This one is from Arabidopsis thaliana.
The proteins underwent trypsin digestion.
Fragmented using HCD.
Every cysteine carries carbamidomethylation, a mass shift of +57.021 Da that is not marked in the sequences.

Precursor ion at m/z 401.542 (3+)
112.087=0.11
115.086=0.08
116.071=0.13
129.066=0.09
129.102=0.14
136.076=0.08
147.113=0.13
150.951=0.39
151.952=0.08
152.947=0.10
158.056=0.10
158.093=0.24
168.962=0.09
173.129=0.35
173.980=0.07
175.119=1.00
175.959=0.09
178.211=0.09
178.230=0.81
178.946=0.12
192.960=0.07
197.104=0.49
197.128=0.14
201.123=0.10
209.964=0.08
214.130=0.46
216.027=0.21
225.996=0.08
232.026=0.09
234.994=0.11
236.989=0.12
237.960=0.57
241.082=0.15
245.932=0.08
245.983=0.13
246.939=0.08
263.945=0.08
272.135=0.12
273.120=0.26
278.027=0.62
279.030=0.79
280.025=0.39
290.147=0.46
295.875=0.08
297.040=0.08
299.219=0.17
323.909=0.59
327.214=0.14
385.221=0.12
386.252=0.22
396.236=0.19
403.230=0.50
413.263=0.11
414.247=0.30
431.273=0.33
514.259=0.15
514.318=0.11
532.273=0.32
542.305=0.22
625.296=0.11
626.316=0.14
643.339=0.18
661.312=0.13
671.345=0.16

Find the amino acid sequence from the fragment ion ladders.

For the precursor at m/z 401.542 in charge state 3+, the neutral mass is 1201.604 Da.

y series from the C-terminal end, starting value H2O + H+ (19.018):
y1 175.119: +156.101 = R
y2 290.147: +115.028 = D
y3 403.230: +113.083 = L/I
y4 532.273: +129.043 = E
y5 661.312: +129.039 = E
End of the y ladder to MH+: 541.30 = a gap (residues unknown)

Series: b; read from: N-terminus; start: a proton (1.007):
b2 214.130: +213.123 = maybe G + R, or N + V; order not shown
b3 327.214: +113.084 = L/I
b4 414.247: +87.033 = S
b5 542.305: +128.058 = Q
b6 671.345: +129.040 = E

The steps fix {213.123}LSQEELDR, where a mass stands for residues that they leave open. L = Leu or Ile.

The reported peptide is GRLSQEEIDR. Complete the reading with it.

The gap of 213.123 is GR, calculated 213.123.
The peptide's calculated mass is 1201.605 Da.

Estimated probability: 99%
Peak labels:
  112.09 imm. R-NH3
  158.09 y1-NH3
  175.12 y1
  197.10 b2-NH3
  214.13 b2
  272.14 y2-H2O
  273.12 y2-NH3
  290.15 y2
  299.22 a3
  327.21 b3
  385.22 y3-H2O
  386.25 a4
  396.24 b4-H2O
  403.23 y3
  414.25 b4
  514.26 y4-H2O
  532.27 y4
  542.31 b5
  661.31 y5
  671.35 b6